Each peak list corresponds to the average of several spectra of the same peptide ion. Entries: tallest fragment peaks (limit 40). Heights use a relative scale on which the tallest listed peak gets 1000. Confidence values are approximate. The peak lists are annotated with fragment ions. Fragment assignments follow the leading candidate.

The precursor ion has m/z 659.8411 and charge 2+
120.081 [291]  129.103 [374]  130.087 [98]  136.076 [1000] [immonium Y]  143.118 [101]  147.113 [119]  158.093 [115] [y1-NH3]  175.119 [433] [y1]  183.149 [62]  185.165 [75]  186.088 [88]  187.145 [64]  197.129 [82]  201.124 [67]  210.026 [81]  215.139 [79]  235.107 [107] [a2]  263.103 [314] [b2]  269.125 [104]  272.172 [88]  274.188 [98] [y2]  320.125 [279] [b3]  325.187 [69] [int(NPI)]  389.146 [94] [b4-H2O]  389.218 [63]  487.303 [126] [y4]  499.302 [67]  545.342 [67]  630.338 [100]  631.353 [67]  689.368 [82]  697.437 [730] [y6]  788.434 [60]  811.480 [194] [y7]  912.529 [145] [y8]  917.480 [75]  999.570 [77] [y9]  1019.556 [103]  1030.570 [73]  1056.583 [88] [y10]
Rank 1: [Formyl]-AYGSTNPINVVR
Confidence: almost certain
PTMs: formylation on the N-terminus; Theoretical neutral mass: 1317.6677 Da; Share of listed intensity explained: 60%; Source protein: Small ribosomal subunit protein uS5 (rpsE, P0A7W1); Taxon: Escherichia coli; Order not shown by the fragments: A1-Y2, P7-I8, N9-V10

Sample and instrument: The analysed material came from Escherichia coli. Fragmentation by HCD.